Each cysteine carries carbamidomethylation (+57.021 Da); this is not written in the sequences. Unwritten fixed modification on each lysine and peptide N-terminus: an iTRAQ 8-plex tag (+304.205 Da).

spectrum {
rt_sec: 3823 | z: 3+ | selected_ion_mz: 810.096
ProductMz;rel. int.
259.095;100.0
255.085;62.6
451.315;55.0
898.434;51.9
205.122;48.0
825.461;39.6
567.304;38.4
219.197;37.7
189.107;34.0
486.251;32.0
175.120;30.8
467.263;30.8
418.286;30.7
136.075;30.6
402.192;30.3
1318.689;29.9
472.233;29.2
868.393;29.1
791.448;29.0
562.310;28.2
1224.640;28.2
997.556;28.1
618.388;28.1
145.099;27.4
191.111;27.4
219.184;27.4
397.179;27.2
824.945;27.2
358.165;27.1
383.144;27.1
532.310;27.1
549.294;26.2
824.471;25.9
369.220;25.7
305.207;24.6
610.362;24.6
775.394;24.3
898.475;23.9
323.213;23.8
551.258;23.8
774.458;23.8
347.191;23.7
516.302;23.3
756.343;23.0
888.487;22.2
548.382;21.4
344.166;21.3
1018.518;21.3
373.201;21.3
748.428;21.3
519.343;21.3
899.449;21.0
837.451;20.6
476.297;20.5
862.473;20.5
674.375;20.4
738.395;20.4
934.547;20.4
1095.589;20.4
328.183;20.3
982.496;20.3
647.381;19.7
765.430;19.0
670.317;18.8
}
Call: LTVEDAAEANIVFSSLMGTR (90%)
Mods: only the fixed ones | Matched intensity: 11% | Measured neutral mass: 2427.266 Da | Stretches of unproven order: L1-T2, V3-D5, A6-A9, I11-V12, F13-T19
Marked peaks:
y8+: 898.43
y1+: 175.12
b10+: 1318.69
y11+: 1224.64
y15-NH3++: 775.39
b2+: 519.34
b5+: 862.47

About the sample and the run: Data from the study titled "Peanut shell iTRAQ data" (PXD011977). The sample was obtained from Arachis hypogaea. The sample: run type: fraction series; material: shell; extract: high-pH reversed-phase peptide fraction; itraq channels: mixed treatment conditions. The proteins underwent trypsin digestion. Analysis was carried out on TripleTOF 5600.